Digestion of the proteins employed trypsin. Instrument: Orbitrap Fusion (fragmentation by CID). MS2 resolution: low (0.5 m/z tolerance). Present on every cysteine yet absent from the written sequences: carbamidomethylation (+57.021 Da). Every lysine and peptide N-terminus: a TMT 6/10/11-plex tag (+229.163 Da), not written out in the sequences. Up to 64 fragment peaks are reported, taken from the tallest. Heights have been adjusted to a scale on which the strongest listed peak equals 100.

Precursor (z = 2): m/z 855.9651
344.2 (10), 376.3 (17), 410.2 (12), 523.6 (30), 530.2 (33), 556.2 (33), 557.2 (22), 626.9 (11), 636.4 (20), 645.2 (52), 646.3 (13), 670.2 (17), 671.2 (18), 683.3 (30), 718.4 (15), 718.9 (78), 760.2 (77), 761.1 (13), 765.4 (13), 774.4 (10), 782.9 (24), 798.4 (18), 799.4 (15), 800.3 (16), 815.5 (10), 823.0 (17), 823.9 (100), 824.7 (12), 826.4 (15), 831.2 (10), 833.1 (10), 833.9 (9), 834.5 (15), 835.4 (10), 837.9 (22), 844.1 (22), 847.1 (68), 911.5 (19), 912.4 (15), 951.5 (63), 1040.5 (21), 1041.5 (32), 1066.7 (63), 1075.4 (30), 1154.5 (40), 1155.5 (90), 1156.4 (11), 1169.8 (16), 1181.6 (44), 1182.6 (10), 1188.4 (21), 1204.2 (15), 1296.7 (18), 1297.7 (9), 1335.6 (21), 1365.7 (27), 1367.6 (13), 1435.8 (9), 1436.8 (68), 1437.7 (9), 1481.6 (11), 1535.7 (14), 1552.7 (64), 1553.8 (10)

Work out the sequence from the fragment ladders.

The uncharged mass of the precursor at m/z 855.9651 (2+) is 1709.916 Da.

The y ladder begins at 19.018 (water plus a proton) and is read from the C-terminus:
y1 376.3: +357.3 = K(+229.16)
y3 636.4: +260.1 = a gap that may be E + M, or F + L/I, or L/I + M(+15.99), or P + Y (this step gives no order)
y4 765.4: +129.0 = E
y ion 951.5: +186.1 = a gap that may be W, or A + D, or E + G, or S + V (this step gives no order)
y ion 1066.7: +115.2 = D
y ion 1181.6: +114.9 = D
y ion 1296.7: +115.1 = D
y ion 1367.6: +70.9 = A
Whole peptide (MH+) minus the last y ion: 343.3 = N with the terminal +229.16

We read the b series from the N-terminus, starting from a proton (1.007):
b1 344.2: +343.2 = N with the terminal +229.16
b ion 530.2: +186.0 = a gap that may be W, or A + D, or E + G, or S + V (this step gives no order)
b ion 645.2: +115.0 = D
b ion 760.2: +115.0 = D
b ion 1075.4: +315.2 = a gap that may be E + W (this step gives no order)
b ion 1188.4: +113.0 = L/I
b ion 1335.6: +147.2 = F
The last b ion falls 357.3 short of MH+ minus water, which corresponds to K(+229.16)

The steps fix NADDD[gap 186.1]ELFK, where a mass stands for residues that they leave open. L = Leu or Ile.

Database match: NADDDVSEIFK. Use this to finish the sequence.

- VS: calculated 186.100, observed 186.1
Its calculated mass is 1709.888 Da, and the precursor gives 1709.916.

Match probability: 90%
Peak identities:
760.2: b5
847.1: precursor-H2O^2
1066.7: y7
951.5: y6
645.2: b4
1181.6: y8
530.2: b3
1075.4: b8
1335.6: b10
1188.4: b9
636.4: y3
1296.7: y9
376.3: y1
834.5: y5-H2O
761.1: b5+i
1367.6: y10
765.4: y4
646.3: b4+i
835.4: y5-H2O+i
1182.6: y8+i
344.2: b1
1297.7: y9+i